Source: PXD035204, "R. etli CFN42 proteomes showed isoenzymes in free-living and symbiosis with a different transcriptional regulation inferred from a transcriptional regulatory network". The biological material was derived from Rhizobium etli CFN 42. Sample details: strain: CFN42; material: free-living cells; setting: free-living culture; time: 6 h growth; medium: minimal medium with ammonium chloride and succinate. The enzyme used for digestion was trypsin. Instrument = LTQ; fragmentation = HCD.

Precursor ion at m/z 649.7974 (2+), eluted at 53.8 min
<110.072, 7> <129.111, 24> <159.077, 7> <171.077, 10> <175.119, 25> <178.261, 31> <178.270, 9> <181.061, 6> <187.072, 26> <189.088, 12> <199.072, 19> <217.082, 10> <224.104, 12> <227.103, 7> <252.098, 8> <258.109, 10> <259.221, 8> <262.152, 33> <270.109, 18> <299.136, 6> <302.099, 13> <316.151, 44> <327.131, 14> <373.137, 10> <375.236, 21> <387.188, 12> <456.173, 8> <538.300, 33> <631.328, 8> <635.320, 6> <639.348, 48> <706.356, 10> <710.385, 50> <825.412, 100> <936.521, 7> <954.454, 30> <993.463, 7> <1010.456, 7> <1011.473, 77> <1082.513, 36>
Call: ESAGEDATYISR (99%)
Modifications: none; Calculated monoisotopic mass: 1297.5786 Da; Matched intensity: 73%; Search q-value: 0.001; Species: Rhizobium etli; Precursor neutral mass: 1297.580 Da; Cleavage: one end was not made by the enzyme
Assignments: 175.119 = y1, 262.152 = y2, 375.236 = y3, 538.300 = y4, 639.348 = y5, 710.385 = y6, 825.412 = y7, 954.454 = y8, 1011.473 = y9, 1082.513 = y10, 217.082 = b2, 993.463 = y9-H2O, 199.072 = b2-H2O, 270.109 = b3-H2O, 327.131 = b4-H2O, 456.173 = b5-H2O, 189.088 = a2, 159.077 = SA internal, 187.072 = GE internal, 258.109 = AGE internal, 302.099 = GED internal, 373.137 = AGED internal